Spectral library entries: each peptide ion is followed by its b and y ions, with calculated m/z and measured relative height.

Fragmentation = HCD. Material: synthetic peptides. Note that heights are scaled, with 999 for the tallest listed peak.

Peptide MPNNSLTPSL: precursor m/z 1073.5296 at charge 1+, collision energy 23
316.187 40 y3
417.234 50 y4
457.186 50 b4
544.218 70 b5
657.302 240 b6
731.393 10 y7
758.350 999 b7
845.436 20 y8
855.403 20 b8
942.435 150 b9

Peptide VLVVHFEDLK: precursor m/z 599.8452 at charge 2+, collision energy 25
147.113 190 y1
213.160 749 b2
260.197 999 y2
312.228 500 b3
375.224 60 y3
394.701 160 y6²⁺
411.297 90 b4
444.235 210 y7²⁺
493.769 839 y8²⁺
504.266 60 y4
548.355 170 b5
550.311 440 y9²⁺
651.335 300 y5
695.424 80 b6
788.394 709 y6
824.466 60 b7
887.462 699 y7
939.493 899 b8
986.531 719 y8
1052.578 130 b9
1099.615 40 y9

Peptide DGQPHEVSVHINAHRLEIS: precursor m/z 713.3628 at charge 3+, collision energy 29
106.050 46 y1
110.071 367 H immonium
173.056 138 b2
219.134 34 y2
301.114 161 b3
398.167 23 b4
413.233 34 y7²⁺
526.796 92 y9²⁺
535.226 80 b5
543.752 448 b10²⁺
595.325 195 y10²⁺
600.294 103 b11²⁺
617.362 69 y5
657.315 184 b12²⁺
664.269 46 b6
688.376 103 y12²⁺
692.834 34 b13²⁺
737.910 149 y13²⁺
754.421 184 y6
763.337 69 b7
802.431 299 y14²⁺
825.458 138 y7
850.369 46 b8
870.961 276 y15²⁺
919.487 999 y16²⁺
939.501 494 y8
949.437 115 b9
960.477 92 b17²⁺
1052.585 218 y9
1086.496 57 b10
1189.644 80 y10
1474.812 23 y13

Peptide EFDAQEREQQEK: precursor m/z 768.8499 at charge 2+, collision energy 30
147.113 270 y1
276.155 220 y2
277.118 80 b2
392.145 120 b3
404.214 90 y3
463.182 20 b4
532.273 100 y4
537.762 60 y8²⁺
573.281 999 y9²⁺
591.241 20 b5
630.794 280 y10²⁺
631.276 110 b10²⁺
661.315 70 y5
695.797 90 b11²⁺
704.329 340 y11²⁺
720.284 20 b6
817.416 160 y6
876.385 90 b7
946.459 180 y7
1005.427 160 b8
1074.517 190 y8
1133.486 290 b9
1145.555 110 y9
1260.582 210 y10
1261.544 280 b10
1390.587 290 b11